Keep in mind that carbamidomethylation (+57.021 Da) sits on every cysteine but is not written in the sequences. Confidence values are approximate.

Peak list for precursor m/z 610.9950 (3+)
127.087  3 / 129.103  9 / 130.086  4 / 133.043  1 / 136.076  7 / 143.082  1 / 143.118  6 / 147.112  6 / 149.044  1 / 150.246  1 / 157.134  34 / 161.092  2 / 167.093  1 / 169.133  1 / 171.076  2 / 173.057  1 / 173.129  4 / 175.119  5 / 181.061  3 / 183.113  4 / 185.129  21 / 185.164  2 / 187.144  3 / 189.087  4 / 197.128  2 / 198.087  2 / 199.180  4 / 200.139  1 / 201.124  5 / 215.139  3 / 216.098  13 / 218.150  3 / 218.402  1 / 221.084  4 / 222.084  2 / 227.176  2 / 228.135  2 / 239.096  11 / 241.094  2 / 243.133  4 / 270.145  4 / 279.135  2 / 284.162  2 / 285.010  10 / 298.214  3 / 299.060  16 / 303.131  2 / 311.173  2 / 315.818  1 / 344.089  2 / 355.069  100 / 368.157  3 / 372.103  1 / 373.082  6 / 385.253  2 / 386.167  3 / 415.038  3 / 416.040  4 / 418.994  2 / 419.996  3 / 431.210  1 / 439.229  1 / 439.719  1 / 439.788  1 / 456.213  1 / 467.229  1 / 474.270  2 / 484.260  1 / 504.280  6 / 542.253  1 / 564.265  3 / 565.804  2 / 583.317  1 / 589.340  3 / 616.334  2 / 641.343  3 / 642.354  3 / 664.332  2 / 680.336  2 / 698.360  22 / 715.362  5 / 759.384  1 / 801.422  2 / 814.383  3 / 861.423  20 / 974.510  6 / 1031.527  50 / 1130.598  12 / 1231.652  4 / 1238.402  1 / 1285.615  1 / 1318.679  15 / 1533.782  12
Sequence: ALISQSTVGLYGHSQAAK
Assignment confidence: 0.99
Precursor error: -0.2 ppm | Protein's organism: Enterobacter cloacae | Precursor neutral mass: 1829.963 Da
Assignments: {"129.103": "y1-18", "130.086": "y1-17", "136.076": "Imm-Y", "143.082": "internal-AA", "147.112": "y1", "157.134": "a2", "161.092": "internal-ST-28", "171.076": "internal-ST-18", "185.129": "b2", "189.087": "internal-ST", "198.087": "internal-SQ-18", "199.180": "internal-LI-28", "200.139": "y2-18", "201.124": "y2-17", "216.098": "internal-SQ", "218.150": "y2", "227.176": "internal-LI", "298.214": "b3", "303.131": "internal-SQS", "431.210": "y8^2", "504.280": "y5", "565.804": "y11^2", "583.317": "b6-17", "616.334": "y12^2", "641.343": "y6", "698.360": "y7", "715.362": "y14-17^2", "861.423": "y8", "974.510": "y9", "1031.527": "y10", "1130.598": "y11", "1231.652": "y12", "1318.679": "y13", "1533.782": "y15"}

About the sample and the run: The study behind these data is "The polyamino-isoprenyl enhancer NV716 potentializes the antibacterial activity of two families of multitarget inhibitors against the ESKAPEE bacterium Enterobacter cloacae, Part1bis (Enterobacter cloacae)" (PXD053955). The sample material stems from Enterobacter cloacae. Sample conditions: strain: ATCC 23355; material: cell lysate; extract: streptavidin enrichment of click-labelled proteins. Peptides were generated by digestion with trypsin. The spectra were recorded on Q Exactive Plus. The peak lists were processed by MaxQuant, which moves fragments of known charge to their 1+ m/z.